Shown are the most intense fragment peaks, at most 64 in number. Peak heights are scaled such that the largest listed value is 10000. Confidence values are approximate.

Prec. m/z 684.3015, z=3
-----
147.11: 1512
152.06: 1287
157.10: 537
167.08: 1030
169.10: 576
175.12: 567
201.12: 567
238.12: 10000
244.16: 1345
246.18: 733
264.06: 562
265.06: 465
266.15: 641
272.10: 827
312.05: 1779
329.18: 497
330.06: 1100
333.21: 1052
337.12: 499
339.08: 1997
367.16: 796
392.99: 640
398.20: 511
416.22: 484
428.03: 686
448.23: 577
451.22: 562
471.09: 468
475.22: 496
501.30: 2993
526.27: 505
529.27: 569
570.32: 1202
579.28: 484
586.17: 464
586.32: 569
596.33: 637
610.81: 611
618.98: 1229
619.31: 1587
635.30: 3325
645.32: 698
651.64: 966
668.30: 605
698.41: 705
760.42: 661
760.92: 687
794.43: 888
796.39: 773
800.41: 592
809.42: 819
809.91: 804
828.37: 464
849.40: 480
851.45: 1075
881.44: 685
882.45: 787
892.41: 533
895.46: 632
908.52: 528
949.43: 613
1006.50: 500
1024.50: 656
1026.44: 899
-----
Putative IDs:
1. S[Phospho]PAEAKS[Phospho]PVEVKS[Phospho]PASVK [0.90]
Chemical formula: C79H138N21O36P3
Monoisotopic mass: 2049.8826 Da
Source protein: Neurofilament heavy polypeptide (Nefh, P16884)
Fragment matches:
238.12,b3-H3PO4
501.30,y5
147.11,y1
570.32,y6-H3PO4
333.21,y3
167.08,b2-H3PO4
651.64,precursor-H3PO4+++
367.16,b4-H3PO4
796.39,y7
246.18,y2
698.41,y7-H3PO4
645.32,y12-H3PO4++
1024.50,y9
895.46,y8
610.81,y11++
668.30,y6
448.23,y8++
169.10,internal-PA
1006.50,y9-H2O
329.18,internal-EAK
849.40,y15-H2O++
265.06,b2

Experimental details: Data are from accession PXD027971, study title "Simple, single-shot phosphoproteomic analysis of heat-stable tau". The study's record names Macaca mulatta and Rattus norvegicus. The study develops an antibody-free, single-shot LC-MS/MS method to profile phosphorylation across the whole heat-stable tau protein, first in young versus aged rat frontal cortex and then in rhesus macaque prefrontal cortex. Macaques of different ages, young (<18 years) and aged (>18 years), including an aged animal with known low tau phosphorylation, were analysed. Each sample was run as total lysate and after TiO2 phosphopeptide enrichment, using either DTT or TCEP reduction. The proteins had been digested by trypsin. Mass spectrometer: Q Exactive.